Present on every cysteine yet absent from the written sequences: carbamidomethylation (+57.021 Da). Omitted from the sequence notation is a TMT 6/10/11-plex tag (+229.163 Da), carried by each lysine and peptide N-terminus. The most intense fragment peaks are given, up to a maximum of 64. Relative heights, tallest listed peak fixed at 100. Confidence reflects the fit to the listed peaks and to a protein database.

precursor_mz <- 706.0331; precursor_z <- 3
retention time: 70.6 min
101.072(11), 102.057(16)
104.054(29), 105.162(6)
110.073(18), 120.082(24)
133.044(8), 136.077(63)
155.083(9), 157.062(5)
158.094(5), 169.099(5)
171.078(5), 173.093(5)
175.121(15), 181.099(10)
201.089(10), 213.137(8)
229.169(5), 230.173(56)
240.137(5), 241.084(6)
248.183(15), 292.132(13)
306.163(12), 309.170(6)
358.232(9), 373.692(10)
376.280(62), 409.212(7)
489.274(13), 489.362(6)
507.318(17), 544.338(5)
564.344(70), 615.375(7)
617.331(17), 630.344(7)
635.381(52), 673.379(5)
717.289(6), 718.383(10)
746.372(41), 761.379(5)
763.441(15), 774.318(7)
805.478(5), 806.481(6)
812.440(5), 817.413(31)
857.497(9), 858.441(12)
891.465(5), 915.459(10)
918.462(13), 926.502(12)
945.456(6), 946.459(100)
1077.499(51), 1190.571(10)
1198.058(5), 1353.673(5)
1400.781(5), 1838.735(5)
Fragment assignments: 376.280 = y1; 507.318 = y2; 564.344 = y3; 635.381 = y4; 763.441 = y5; 926.502 = y6; 358.232 = b1; 489.274 = b2; 617.331 = b3; 746.372 = b4; 817.413 = b5; 946.459 = b6; 1077.499 = b7; 1190.571 = b8; 1353.673 = y10-NH3; 718.383 = a4; 918.462 = a6; 173.093 = internal EA-CO; 201.089 = internal EA; 292.132 = internal YQ; 101.072 = Imm-Q; 102.057 = Imm-E; 104.054 = Imm-M; 136.077 = Imm-Y; 230.173 = cleaved tag
Suggested sequence: QMQEAEMIYQAGMK [very strong, 99%]
Mods: only the fixed ones
Calculated monoisotopic mass: 2115.0568 Da
From protein: Protein sel-1 homolog 1 (Sel1l, Q9Z2G6)
Order taken from the database: none

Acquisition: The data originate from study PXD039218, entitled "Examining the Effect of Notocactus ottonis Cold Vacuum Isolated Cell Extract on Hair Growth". Conditions of this sample: organism: Mus musculus; material: skin; treatment: vehicle (propylene glycol, ethanol, water); time: 1 week; fraction: 4. Digestion of the proteins employed trypsin. Note that the data were acquired on Q Exactive with HCD fragmentation.